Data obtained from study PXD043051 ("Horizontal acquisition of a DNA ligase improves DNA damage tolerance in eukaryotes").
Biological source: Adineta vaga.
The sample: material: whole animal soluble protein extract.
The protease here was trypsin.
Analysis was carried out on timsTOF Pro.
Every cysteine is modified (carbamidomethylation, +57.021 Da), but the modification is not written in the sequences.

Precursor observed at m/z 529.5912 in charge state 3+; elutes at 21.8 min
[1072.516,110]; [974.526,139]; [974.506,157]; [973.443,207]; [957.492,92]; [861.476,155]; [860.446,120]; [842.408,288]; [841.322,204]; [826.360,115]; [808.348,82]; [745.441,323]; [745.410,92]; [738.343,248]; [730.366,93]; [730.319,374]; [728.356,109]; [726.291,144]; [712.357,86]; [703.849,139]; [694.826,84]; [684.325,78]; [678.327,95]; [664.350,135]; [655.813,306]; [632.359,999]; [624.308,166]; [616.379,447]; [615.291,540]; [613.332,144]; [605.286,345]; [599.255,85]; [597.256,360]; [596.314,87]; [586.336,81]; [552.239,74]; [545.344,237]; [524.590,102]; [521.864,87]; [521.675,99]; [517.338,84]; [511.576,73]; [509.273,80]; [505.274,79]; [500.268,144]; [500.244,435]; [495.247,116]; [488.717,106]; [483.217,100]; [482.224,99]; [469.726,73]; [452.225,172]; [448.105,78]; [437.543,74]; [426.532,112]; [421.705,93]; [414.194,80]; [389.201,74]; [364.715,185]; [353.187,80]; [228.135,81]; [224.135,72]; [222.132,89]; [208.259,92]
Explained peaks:
| m/z | ion |
|---|---|
| 452.225 | y3 +YNR |
| 615.291 | y4 +Y |
| 730.319 | y5 +D |
| 973.443 | y7 +DK |
| 1072.516 | y8 +V |
| 605.286 | y9++ +H |
| 655.813 | y10++ +T |
| 437.543 | y10+++ |
| 712.357 | y11++ +L |
| 703.849 | y11-NH3++ |
Sequences that fit:
1. YLTHVDKDYYNR [very high]
PTMs: none
Calculated mass: 1585.7525 Da
Precursor error: -0.5 ppm
Cleavages seen: 8 of 11
Residues whose order the peaks leave open: D6-K7, Y10-R12